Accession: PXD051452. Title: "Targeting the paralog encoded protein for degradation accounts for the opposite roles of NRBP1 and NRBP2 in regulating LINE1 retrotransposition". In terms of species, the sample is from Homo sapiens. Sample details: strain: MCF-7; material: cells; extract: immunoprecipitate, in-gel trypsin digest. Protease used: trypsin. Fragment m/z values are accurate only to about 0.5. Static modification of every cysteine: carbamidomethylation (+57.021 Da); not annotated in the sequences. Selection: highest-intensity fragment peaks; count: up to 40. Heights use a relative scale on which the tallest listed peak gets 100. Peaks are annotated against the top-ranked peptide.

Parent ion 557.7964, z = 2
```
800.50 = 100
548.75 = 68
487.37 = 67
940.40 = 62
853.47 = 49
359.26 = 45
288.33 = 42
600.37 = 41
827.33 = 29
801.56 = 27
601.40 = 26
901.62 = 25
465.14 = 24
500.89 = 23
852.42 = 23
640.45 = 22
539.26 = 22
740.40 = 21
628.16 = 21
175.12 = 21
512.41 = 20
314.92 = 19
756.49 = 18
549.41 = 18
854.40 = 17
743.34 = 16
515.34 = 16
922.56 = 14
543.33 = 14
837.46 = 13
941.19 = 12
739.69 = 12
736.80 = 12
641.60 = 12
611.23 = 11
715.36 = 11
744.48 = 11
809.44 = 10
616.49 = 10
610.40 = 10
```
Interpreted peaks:
ion	m/z
y1	175.12
y2	288.33
b4	314.92
y3	359.26
y4	487.37
y9++	500.89
b6	515.34
parent-H2O++	548.75
y5	600.37
b7-H2O	610.40
b7	628.16
y6	743.34
b8	756.49
y7	800.50
y7 isotope	801.56
b9-H2O	809.44
b9	827.33
b10-H2O	922.56
b10	940.40
Proposed peptides:
1. GGAEGE(me)LQALR [90%]
Modifications: methylation on E6
Chemical formula: C46H79N15O17
Intensity explained: 63%
Protein match: Plectin (PLEC, Q15149)
Location: 1606-1616
Organism: Homo sapiens
Stretches of unproven order: A3-E4